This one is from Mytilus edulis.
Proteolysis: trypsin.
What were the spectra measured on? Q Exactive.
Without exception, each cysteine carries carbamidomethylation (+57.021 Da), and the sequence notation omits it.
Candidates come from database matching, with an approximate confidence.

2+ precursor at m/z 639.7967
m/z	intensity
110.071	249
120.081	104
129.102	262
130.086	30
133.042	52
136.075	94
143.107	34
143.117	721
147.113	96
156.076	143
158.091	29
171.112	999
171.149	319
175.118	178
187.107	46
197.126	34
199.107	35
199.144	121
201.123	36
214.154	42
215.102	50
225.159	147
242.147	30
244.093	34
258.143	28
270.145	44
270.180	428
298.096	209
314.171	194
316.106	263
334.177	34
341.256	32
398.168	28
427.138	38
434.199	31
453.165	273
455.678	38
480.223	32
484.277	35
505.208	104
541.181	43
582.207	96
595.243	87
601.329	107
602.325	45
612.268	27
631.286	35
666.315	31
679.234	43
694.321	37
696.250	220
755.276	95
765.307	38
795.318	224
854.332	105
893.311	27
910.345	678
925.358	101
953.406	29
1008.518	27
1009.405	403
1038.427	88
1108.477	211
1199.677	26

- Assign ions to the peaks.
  {"171.112": "b2", "143.117": "a2", "910.345": "y7", "270.180": "b3", "1009.405": "y8", "171.149": "internal VV-CO", "453.165": "y3", "316.106": "y2", "110.071": "imm(H)", "795.318": "y6", "696.250": "y5", "1108.477": "y9", "298.096": "y2-H2O", "314.171": "internal VVD", "156.076": "y1", "199.144": "internal VV", "505.208": "y8++", "582.207": "y4", "133.042": "imm(C(cam))", "215.102": "internal VD", "187.107": "internal VD-CO", "541.181": "internal NEHC", "455.678": "y7++", "427.138": "internal EHC", "484.277": "b5", "631.286": "precursor-NH3++", "244.093": "internal NE", "893.311": "y7-NH3"}

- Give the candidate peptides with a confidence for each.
  AVVVDVNEHCH
Probability correct: 99%
Also possible: -

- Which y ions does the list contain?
  y1, y2, y3, y4, y5, y6, y7, y8 and y9.

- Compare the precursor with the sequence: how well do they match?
  -2.7 ppm, based on a calculated m/z of 639.7984.

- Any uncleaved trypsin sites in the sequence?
  Missed sites: 0.

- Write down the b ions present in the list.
  b2, b3 and b5.